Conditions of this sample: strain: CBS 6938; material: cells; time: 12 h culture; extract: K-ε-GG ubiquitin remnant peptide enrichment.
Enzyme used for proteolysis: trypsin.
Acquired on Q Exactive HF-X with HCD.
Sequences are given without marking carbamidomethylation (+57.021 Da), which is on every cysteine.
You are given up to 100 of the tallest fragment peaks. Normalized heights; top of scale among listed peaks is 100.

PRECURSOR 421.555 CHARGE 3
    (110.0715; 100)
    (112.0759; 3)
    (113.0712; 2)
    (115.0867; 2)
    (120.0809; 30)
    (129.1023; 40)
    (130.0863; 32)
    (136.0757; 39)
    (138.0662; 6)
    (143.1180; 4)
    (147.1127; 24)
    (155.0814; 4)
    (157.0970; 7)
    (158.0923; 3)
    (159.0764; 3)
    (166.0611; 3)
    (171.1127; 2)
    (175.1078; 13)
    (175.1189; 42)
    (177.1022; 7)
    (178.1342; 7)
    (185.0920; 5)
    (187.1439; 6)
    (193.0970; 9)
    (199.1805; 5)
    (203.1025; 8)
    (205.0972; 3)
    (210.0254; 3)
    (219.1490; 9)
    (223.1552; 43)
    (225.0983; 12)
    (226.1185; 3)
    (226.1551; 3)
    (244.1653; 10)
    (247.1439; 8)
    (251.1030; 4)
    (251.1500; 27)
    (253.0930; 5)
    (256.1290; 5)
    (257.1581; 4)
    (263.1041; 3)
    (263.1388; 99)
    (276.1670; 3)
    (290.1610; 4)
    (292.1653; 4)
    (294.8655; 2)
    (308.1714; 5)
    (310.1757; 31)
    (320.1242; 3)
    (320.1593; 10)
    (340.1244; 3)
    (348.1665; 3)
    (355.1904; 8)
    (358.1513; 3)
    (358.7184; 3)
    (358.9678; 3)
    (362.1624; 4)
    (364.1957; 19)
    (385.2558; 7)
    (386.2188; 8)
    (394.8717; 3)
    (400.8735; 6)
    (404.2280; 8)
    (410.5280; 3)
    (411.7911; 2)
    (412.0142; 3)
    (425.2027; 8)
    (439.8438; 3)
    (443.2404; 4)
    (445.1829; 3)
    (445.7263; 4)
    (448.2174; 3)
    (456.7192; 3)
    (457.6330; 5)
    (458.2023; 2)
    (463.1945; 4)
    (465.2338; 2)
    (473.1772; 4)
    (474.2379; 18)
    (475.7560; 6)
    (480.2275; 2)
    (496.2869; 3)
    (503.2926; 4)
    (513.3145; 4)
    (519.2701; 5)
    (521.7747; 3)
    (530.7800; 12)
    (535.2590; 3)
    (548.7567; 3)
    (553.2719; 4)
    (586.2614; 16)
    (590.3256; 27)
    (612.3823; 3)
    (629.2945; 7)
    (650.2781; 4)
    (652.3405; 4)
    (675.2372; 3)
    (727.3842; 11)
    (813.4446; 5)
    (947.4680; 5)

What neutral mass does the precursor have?
The expression (m/z − 1.00728) × 3 evaluates to 1261.643 Da.

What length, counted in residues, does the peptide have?
It contains 11 residues.

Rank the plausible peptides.
- TTLGYHSNLTR: 99%

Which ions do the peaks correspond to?
110.0715 = imm H | 175.1189 = y1 | 136.0757 = imm Y | 590.3256 = y5 | 364.1957 = y6²⁺ | 474.2379 = y8²⁺ | 175.1078 = a2 | 530.7800 = y9²⁺ | 727.3842 = y6 | 355.1904 = y6-H2O²⁺ | 203.1025 = b2 | 185.0920 = b2-H2O | 947.4680 = y8 | 445.7263 = y7²⁺ | 503.2926 = y4 | 445.1829 = internal-GYHS | 276.1670 = y2 | 158.0923 = y1-NH3 | 521.7747 = y9-H2O²⁺ | 358.1513 = internal-GYH | 465.2338 = y8-H2O²⁺
Probably mixed in: HIGYDHSDKGFDYK (4+, m/z 421.20): 147.1127 = y1 | 251.1500 = b2 | 308.1714 = b3 | 310.1757 = y2 | 425.2027 = y3 | 586.2614 = b5 | 629.2945 = y5